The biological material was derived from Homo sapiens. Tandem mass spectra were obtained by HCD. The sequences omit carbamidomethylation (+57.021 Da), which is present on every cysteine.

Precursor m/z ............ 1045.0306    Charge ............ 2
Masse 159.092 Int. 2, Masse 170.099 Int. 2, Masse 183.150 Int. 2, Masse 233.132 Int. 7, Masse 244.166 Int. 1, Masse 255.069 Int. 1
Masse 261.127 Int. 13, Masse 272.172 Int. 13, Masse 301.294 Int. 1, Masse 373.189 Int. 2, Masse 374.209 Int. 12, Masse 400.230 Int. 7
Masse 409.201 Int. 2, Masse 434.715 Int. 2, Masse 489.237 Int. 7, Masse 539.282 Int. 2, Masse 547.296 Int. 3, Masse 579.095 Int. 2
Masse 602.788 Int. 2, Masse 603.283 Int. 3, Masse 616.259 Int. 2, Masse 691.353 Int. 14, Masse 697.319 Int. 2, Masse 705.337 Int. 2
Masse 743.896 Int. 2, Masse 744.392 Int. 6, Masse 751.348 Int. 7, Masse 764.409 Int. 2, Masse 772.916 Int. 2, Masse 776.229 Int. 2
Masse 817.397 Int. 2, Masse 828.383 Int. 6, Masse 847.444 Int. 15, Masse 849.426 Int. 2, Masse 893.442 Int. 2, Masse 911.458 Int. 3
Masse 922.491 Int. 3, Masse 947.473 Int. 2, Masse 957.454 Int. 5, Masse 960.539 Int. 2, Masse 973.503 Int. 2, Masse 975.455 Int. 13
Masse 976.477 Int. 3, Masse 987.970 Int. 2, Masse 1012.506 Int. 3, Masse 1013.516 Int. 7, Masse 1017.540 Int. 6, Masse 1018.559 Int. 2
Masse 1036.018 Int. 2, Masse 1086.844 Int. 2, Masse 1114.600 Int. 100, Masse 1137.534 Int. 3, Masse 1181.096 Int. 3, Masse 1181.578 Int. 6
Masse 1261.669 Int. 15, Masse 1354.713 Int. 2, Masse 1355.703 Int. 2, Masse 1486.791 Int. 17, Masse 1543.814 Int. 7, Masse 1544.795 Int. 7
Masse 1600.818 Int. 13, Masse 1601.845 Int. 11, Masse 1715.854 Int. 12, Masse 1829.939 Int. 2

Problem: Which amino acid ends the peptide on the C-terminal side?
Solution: That is arginine (R).

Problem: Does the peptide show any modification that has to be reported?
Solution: Yes. Reportable: oxidation on M1.

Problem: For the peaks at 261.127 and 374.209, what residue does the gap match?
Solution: The gap amounts to 113.082; the matching residue is leucine or isoleucine (L/I) at residue mass 113.084.

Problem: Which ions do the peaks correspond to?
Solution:
- y2 +PR, 272.172
- y4 +GA, 400.230
- y5 +F, 547.296
- y7 +GS, 691.353
- y9 +GV, 847.444
- y10 +L, 960.539
- y11 +G, 1017.540
- y12 +P, 1114.600
- y13 +F, 1261.669
- y15 +PQ, 1486.791
- y15^2, 743.896
- y16 +G, 1543.814
- y17 +G, 1600.818
- y18 +D, 1715.854
- b2 +M(ox)L, 261.127
- b3 +L, 374.209
- b4 +D, 489.237
- b6 +GG, 603.283
- b8 +PQ, 828.383
- b9 +F, 975.455
- y18-H2O^2, 849.426
- b6-CH4SO, 539.282
- b9-CH4SO, 911.458
- b9-H2O, 957.454
- a2, 233.132
- p-H2O^2, 1036.018
- internal PQF, 373.189

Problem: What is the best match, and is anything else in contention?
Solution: M(ox)LLDGGPQFPGLGVGSFGAPR (confidence 0.99)

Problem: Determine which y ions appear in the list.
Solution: y2, y4, y5, y7, y9, y10, y11, y12, y13, y15, y16, y17 and y18.

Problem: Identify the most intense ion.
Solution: The peak at m/z 1114.600 is assigned to y12, which represents the last 12 residues (PGLGVGSFGAPR), charge 1+.